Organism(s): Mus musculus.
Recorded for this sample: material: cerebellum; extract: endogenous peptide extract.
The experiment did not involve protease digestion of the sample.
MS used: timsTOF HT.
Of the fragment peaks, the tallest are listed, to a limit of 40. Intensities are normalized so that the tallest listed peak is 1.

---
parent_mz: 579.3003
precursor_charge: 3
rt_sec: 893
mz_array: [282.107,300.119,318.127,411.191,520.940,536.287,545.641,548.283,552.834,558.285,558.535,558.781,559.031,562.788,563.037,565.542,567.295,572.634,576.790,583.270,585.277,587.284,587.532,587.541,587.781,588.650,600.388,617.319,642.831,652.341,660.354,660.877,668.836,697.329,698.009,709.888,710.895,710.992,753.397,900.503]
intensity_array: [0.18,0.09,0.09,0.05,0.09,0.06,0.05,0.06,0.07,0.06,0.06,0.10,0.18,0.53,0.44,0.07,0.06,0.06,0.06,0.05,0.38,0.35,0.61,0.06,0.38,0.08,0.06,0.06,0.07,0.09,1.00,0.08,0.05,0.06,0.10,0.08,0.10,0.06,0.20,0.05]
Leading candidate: [+42.0106]-STSVPQGHNWTRPVK, probability 90%
Error: -0.6 ppm
Share of listed intensity explained: 27%
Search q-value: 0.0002
Protein: Cytochrome c oxidase assembly factor 4 homolog, mitochondrial (COA4, Q8BT51)
Position in protein: 2-16
Fragment assignments: 300.12 is b3-H2O+; 318.13 is b3+; 536.29 is y14+++; 600.39 is y5+; 660.35 is y11++; 697.33 is b12++; 709.89 is y12++; 753.40 is y13++; 900.50 is y7+